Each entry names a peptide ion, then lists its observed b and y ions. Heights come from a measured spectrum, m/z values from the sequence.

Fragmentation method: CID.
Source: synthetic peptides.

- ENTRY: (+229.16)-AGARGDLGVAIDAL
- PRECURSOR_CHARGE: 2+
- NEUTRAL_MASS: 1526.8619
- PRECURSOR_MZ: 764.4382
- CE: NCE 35
#m/z Abundance Ion
301.207 10 b1
464.264 10 b8^2+
513.798 70 b9^2+
549.317 150 b10^2+
550.309 30 y11^2+
585.367 10 b4
605.859 140 b11^2+
614.338 20 y13^2+
663.372 1000 b12^2+
698.891 280 b13^2+
757.415 40 b6
870.500 10 b7
927.521 10 b8
1026.589 30 b9
1097.626 40 b10
1099.611 10 y11
1170.648 10 y12
1210.711 20 b11
//

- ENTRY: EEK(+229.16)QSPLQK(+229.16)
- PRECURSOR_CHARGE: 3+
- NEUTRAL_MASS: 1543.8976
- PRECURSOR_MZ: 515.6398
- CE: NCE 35
#m/z Abundance Ion
252.671 40 y2^2+
259.092 20 b2
308.679 30 b3^2+
309.213 30 y3^2+
357.739 1000 y4^2+
372.708 30 b4^2+
376.276 390 y1
401.255 250 y5^2+
416.224 360 b5^2+
464.750 60 b6^2+
465.285 90 y6^2+
504.334 780 y2
521.293 20 b7^2+
585.322 100 b8^2+
616.350 70 b3
617.418 130 y3
643.913 50 y7^2+
708.435 20 y8^2+
714.471 490 y4
744.409 90 b4
801.503 50 y5
831.441 280 b5
//

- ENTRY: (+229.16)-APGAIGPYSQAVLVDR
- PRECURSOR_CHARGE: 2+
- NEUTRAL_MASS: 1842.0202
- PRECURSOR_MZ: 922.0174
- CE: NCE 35
#m/z Abundance Ion
290.146 20 y2
301.207 260 b1
389.214 30 y3
398.260 10 b2
455.282 60 b3
502.298 70 y4
525.783 20 y9^2+
526.319 260 b4
574.309 20 y10^2+
601.367 40 y5
602.820 20 y11^2+
639.403 240 b5
659.362 10 y12^2+
672.404 70 y6
696.424 130 b6
723.391 10 y14^2+
771.917 530 y15^2+
800.462 50 y7
887.495 80 y8
956.540 40 b8
1043.572 30 b9
1050.558 20 y9
1147.611 260 y10
1171.631 40 b10
1204.632 690 y11
1242.668 60 b11
1317.716 170 y12
1341.736 100 b12
1388.753 40 y13
1445.775 40 y14
1454.820 40 b13
1542.828 1000 y15
1553.889 30 b14
1668.916 260 b15
//

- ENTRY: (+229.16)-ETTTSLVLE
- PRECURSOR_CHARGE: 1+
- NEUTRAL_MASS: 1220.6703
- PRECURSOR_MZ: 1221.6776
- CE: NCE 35
#m/z Abundance Ion
359.213 10 b1
460.260 20 b2
561.308 30 b3
662.356 70 b4
749.388 180 b5
862.472 430 b6
863.472 10 y8
961.540 1000 b7
1074.624 610 b8
//

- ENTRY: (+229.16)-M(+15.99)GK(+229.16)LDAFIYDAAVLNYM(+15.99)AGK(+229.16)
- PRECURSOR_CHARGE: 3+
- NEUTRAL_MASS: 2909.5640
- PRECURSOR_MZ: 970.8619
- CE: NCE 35
#m/z Abundance Ion
376.276 40 y1
433.297 90 y2
504.334 110 y3
510.302 140 b5^2+
521.284 10 y7^2+
570.818 10 y8^2+
619.354 50 b7^2+
651.370 120 y4
675.896 120 b8^2+
757.428 80 b9^2+
814.942 580 b10^2+
850.460 220 b11^2+
885.979 780 b12^2+
910.976 10 y14^2+
928.476 410 y6
935.513 1000 b13^2+
946.495 10 y15^2+
992.055 290 b14^2+
1019.596 30 b5
1041.560 330 y7
1049.076 180 b15^2+
1130.608 160 b16^2+
1140.628 120 y8
1204.126 90 b17^2+
1211.666 60 y9
1237.702 10 b7
1239.179 10 y18^2+
1239.644 210 b18^2+
1268.155 60 b19^2+
1282.703 80 y10
1350.786 20 b8
1397.730 30 y11
1560.793 30 y12
1628.876 20 b10
1699.913 10 b11
1770.950 20 b12
1870.018 20 b13
1891.983 40 y15
//

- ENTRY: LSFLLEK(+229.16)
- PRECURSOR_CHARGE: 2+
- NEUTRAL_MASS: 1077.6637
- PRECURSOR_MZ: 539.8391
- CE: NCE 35
#m/z Abundance Ion
348.192 90 b3
366.247 30 y4^2+
376.276 300 y1
439.781 1000 y5^2+
461.276 310 b4
483.297 160 y6^2+
505.318 460 y2
574.360 220 b5
618.402 490 y3
703.403 90 b6
731.486 140 y4
//

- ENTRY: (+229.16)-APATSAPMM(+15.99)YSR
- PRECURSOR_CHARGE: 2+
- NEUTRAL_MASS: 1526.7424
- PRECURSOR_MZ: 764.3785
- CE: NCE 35
#m/z Abundance Ion
262.151 10 y2
301.207 640 b1
398.260 30 b2
400.675 10 y6^2+
425.214 30 y3
469.297 80 b3
570.345 100 b4
572.250 20 y4
614.278 50 y11^2+
657.377 110 b5
703.290 20 y5
728.414 360 b6
800.343 160 y6
825.467 10 b7
871.380 70 y7
956.507 50 b8
958.412 90 y8
1059.460 70 y9
1103.543 40 b9
1130.497 50 y10
1227.550 1000 y11
1266.606 30 b10
1353.638 30 b11
//

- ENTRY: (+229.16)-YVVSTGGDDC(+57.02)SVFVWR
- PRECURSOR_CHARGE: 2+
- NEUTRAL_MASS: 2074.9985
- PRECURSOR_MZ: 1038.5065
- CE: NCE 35
#m/z Abundance Ion
361.198 40 y2
393.234 480 b1
460.267 40 y3
492.302 560 b2
591.370 580 b3
592.264 200 y9^2+
607.335 150 y4
620.774 20 y10^2+
649.285 10 y11^2+
678.402 250 b4
699.809 20 y12^2+
706.404 50 y5
743.325 40 y13^2+
779.450 150 b5
793.436 90 y6
836.472 170 b6
842.393 20 y15^2+
893.493 100 b7
953.466 1000 y7
1008.520 640 b8
1068.493 570 y8
1123.547 590 b9
1183.520 70 y9
1240.542 100 y10
1283.578 50 b10
1297.563 340 y11
1370.610 40 b11
1398.611 220 y12
1469.678 140 b12
1485.643 540 y13
1584.711 350 y14
1616.746 90 b13
1683.780 190 y15
1715.815 110 b14
1901.894 70 b15
//